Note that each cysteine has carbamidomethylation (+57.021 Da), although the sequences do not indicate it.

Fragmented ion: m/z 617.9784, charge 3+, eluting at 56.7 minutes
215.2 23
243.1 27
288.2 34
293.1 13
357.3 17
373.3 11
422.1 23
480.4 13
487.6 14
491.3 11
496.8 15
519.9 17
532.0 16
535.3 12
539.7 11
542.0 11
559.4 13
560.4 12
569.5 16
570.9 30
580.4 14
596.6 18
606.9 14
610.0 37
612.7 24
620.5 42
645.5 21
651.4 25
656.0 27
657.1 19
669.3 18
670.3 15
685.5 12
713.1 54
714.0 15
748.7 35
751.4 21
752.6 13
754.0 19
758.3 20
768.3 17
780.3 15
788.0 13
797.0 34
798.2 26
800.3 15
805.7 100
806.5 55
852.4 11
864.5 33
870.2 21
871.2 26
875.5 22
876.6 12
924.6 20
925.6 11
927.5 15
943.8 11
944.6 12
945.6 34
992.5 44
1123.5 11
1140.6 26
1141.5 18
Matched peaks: a(2) at 215.2, b(2) at 243.1, y(2) at 288.2, y(10)++ at 570.9, y(11)++ at 620.5, y(12)++ at 656.0, y(5) at 669.3, y(13)++ at 713.1, y(14)++ at 748.7, y(6)-NH3 at 751.4, y(6) at 768.3, y(15)++ at 805.7, y(16)++ at 870.2, y(8) at 924.6, y(8) iso1 at 925.6, y(10) at 1140.6, y(10) iso1 at 1141.5
Putative peptide: LENANAVSEGVVHEDLR
P(correct): 99%
Modifications: none
Chemical formula: C77H126N24O29
Theoretical neutral mass: 1850.9123 Da
Share of listed intensity explained: 37%
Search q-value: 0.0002
Neutral mass: 1850.913 Da

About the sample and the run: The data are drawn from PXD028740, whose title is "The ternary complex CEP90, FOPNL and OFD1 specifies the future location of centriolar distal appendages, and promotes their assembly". Material from Homo sapiens was analysed. The sample: strain: HEK293 Flp-In T-REx; material: centrosome-nucleus complexes; extract: streptavidin pull-down (BioID). Protein digestion was performed with trypsin. Run on Orbitrap Fusion, fragmented with CID. Expect fragment mass errors of up to 0.5 m/z.